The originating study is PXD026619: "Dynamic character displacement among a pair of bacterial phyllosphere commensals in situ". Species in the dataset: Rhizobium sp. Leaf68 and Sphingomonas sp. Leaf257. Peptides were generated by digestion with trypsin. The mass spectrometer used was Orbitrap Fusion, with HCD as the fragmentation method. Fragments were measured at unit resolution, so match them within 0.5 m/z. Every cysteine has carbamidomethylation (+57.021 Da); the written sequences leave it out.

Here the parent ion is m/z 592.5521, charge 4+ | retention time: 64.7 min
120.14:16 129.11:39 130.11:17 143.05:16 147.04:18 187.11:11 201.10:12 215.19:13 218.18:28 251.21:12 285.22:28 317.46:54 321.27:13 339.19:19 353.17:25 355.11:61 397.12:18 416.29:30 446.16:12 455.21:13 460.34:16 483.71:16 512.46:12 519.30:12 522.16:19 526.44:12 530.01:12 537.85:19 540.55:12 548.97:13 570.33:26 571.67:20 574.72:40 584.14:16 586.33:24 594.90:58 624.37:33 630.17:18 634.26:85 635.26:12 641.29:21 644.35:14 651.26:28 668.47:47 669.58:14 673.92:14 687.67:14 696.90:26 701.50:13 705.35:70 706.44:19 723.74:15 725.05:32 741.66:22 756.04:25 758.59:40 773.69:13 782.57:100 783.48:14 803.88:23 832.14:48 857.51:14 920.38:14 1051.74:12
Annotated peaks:
147.04	y1 +K
218.18	y2 +A
416.29	y4 +VV
644.35	y6 +ID
701.50	y7 +G
758.59	y8 +G
857.51	y9 +V
1051.74	y11 +GH
526.44	y11++
594.90	y12++ +H
668.47	y13++ +F
725.05	y14++ +L
782.57	y15++ +D
832.14	y16++ +V
285.22	b2 +RQ
519.30	b4 +SM[+15.9949]
634.26	b5 +D
705.35	b6 +A
353.17	b6++
460.34	b8++ +VD
687.67	b12++
756.04	b13++ +H
129.11	a1 or y1-H2O
120.14	immonium F
635.26	b5 M+1
706.44	b6 M+1
Best candidate: RQSM[+15.9949]DAVDLFHGHVGGIDVVAK (confident, 99%)
PTMs: oxidation on M4; Monoisotopic mass: 2366.1801 Da; Intensity explained: 52%; Bond coverage: 17 of 21